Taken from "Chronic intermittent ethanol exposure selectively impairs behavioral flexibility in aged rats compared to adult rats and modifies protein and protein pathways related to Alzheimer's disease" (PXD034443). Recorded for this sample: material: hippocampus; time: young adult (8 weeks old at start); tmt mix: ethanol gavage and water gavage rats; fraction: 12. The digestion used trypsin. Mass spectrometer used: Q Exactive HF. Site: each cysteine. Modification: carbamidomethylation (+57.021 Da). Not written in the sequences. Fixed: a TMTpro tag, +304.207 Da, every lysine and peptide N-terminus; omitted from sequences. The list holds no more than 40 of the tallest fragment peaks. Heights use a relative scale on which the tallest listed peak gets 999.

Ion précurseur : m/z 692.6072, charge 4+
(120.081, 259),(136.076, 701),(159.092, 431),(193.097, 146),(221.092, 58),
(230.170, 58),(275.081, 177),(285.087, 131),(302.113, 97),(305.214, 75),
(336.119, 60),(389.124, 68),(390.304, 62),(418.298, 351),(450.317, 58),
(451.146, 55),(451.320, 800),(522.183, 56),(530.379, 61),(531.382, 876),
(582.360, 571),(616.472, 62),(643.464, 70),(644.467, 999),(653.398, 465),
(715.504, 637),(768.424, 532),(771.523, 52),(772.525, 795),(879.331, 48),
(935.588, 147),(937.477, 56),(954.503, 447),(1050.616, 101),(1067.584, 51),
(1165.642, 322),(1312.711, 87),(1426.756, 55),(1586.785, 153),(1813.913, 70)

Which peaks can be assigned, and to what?
451.320,y1+
582.360,y2+
653.398,y3+
768.424,y4+
954.503,y5+
1067.584,y6+
418.298,b1+
531.382,b2+
644.467,b3+
715.504,b4+
772.525,b5+
935.588,b6+
1050.616,b7+
1165.642,b8+
1312.711,b9+
1426.756,b10+
1586.785,b11+
1813.913,b13+
937.477,y5-NH3+
390.304,a1+
616.472,a3+
193.097,int. GY-CO
221.092,int. GY
275.081,int. NC
302.113,int. WD
336.119,int. GYD
389.124,int. NCN
451.146,int. GYDD
120.081,Imm-F
136.076,Imm-Y
159.092,Imm-W
305.214,cleaved tag

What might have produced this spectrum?
LLLAGYDDFNCNIWDAMK
Probability: 99%
Competing matches: none found

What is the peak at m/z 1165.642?
It is b8+ at m/z 1165.642: the first 8 residues (LLLAGYDD), charge 1+.

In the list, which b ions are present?
b1, b2, b3, b4, b5, b6, b7, b8, b9, b10, b11 and b13.

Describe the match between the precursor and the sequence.
The computed m/z is 692.6074; the error is therefore -0.3 ppm.